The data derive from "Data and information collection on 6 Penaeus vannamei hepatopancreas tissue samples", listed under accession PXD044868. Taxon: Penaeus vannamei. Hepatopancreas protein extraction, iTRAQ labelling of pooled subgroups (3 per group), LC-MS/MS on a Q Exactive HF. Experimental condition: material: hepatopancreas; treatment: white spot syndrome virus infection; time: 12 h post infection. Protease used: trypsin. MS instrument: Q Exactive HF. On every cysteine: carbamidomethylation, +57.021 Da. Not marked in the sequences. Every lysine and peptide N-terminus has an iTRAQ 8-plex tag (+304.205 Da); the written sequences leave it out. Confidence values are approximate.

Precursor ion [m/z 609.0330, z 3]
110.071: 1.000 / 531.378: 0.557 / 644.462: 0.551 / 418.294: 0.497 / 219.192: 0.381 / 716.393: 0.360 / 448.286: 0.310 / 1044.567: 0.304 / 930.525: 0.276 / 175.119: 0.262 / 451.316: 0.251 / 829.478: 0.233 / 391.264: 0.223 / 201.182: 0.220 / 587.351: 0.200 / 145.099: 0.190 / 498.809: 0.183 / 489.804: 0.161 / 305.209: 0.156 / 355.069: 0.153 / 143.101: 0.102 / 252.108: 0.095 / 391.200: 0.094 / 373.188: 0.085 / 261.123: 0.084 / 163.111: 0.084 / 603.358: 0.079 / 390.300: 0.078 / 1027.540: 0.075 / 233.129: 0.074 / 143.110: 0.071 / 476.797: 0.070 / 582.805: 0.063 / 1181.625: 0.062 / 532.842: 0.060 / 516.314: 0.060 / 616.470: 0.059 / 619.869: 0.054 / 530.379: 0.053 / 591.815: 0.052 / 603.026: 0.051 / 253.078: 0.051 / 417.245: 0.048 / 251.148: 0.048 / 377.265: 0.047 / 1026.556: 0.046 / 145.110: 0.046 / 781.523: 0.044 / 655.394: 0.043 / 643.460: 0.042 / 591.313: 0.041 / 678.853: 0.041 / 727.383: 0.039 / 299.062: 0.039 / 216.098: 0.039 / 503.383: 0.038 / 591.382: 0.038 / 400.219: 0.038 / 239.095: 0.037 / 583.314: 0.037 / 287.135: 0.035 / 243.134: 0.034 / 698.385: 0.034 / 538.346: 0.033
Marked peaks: 110.071 -> H immonium; 531.378 -> b2+; 644.462 -> b3+; 418.294 -> b1+; 716.393 -> y6+; 448.286 -> b5++; 1044.567 -> y9+; 930.525 -> y8+; 175.119 -> y1+; 829.478 -> y7+; 391.264 -> b4++; 587.351 -> y5+; 498.809 -> b6++; 489.804 -> b6-H2O++; 252.108 -> internal HN; 603.358 -> precursor-NH3+++; 390.300 -> a1+; 1027.540 -> y9-NH3+; 582.805 -> y10-NH3++; 1181.625 -> y10+; 516.314 -> y4+; 616.470 -> a3+; 619.869 -> b8++; 591.815 -> y10++ isotope; 603.026 -> precursor-H2O+++; 417.245 -> y3+; 251.148 -> internal LH; 1026.556 -> y9-H2O+; 781.523 -> b4+; 655.394 -> b9++; 591.313 -> y10++; 216.098 -> internal NT; 503.383 -> a2+; 400.219 -> y3-NH3+; 287.135 -> y2-NH3+; 243.134 -> internal IE; 698.385 -> y6-H2O+
Peptide: IILHNTIEAVLER (prob. 0.99)
PTMs: only the fixed ones
Formula: C75[13C]7H141N22[15N]O23
Calculated monoisotopic mass: 1824.0776 Da
Error: -0.2 ppm
Intensity explained: 71%
Backbone bonds with an ion: 11 of 12
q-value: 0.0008
Organism: Penaeus vannamei
Neutral mass: 1824.077 Da
Stretches of unproven order: L11-E12